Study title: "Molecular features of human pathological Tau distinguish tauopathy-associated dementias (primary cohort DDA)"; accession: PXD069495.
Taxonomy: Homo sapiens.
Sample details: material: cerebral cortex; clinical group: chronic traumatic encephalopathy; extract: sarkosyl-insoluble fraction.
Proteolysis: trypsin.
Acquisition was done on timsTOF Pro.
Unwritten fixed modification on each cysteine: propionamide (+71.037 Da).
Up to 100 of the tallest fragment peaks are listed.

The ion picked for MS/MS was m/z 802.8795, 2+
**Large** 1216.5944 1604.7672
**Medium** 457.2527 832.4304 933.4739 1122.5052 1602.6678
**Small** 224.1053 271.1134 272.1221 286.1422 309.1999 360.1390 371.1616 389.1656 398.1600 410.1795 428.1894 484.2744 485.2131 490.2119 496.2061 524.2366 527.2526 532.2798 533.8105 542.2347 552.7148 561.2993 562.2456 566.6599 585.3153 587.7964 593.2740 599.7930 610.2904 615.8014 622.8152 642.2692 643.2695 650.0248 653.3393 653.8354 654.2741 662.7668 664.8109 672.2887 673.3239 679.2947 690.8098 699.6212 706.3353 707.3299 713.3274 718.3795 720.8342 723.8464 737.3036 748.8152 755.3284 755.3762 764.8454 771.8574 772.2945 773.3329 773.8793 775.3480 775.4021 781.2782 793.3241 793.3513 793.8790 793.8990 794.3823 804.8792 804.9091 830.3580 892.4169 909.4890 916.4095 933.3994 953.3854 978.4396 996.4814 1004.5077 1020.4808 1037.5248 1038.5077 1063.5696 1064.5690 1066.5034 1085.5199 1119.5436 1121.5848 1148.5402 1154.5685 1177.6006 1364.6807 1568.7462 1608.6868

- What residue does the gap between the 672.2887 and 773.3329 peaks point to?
  Delta = 101.0442; match: threonine (T) (residue mass 101.0477).

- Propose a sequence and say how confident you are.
  GTTEPDATGGGSGSLAAR, 0.99

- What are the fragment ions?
  371.16 = b4-18, 389.17 = b4, 599.79 = y14-18^2, 654.27 = b7-18, 664.81 = y15-17^2, 672.29 = b7, 673.32 = y15^2, 718.38 = y8, 723.85 = y16^2, 755.33 = b8-18, 773.33 = b8, 775.40 = y9, 793.88 = prec-18^2, 794.38 = prec-18^2 isotope, 830.36 = b9, 832.43 = y10, 933.47 = y11, 1004.51 = y12, 1119.54 = y13, 1216.59 = y14